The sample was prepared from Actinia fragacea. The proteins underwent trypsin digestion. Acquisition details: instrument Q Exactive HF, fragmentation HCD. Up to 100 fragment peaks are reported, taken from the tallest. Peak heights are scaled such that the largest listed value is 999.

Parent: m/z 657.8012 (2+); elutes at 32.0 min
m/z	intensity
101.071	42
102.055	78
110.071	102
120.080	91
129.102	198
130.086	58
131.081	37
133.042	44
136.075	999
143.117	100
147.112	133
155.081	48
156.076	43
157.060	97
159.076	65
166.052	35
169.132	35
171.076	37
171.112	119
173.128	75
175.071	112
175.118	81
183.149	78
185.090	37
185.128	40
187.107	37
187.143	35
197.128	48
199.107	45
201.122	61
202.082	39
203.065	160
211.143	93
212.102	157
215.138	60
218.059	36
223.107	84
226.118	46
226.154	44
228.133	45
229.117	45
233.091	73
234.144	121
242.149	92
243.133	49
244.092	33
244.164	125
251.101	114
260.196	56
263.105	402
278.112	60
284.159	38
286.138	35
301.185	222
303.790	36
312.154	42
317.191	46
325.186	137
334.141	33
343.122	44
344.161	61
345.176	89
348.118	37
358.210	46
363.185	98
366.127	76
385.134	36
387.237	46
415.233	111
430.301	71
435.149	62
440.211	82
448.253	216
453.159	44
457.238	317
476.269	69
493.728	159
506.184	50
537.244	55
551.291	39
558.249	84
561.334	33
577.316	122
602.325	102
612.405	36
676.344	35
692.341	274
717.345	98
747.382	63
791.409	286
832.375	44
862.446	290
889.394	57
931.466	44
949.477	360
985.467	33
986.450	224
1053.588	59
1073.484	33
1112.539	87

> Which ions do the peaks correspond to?
147.112 (y1 +K); 234.144 (y2 +S); 363.185 (y3 +E); 476.269 (y4 +I); 577.316 (y5 +T); 692.341 (y6 +D); 791.409 (y7 +V); 862.446 (y8 +A); 949.477 (y9 +S); 1112.539 (y10 +Y); 203.065 (b2 +SD); 366.127 (b3 +Y); 453.159 (b4 +S); 129.102 (y1-H2O); 130.086 (y1-NH3); 345.176 (y3-H2O); 931.466 (y9-H2O); 348.118 (b3-H2O); 435.149 (b4-H2O); 506.184 (b5-H2O); 175.071 (a2); 286.138 (int(AVD)); 102.055 (E immonium); 136.075 (Y immonium)

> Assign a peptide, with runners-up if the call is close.
SDYSAVDTIESK
How sure: very high, 99%
Alternative assignments: none in contention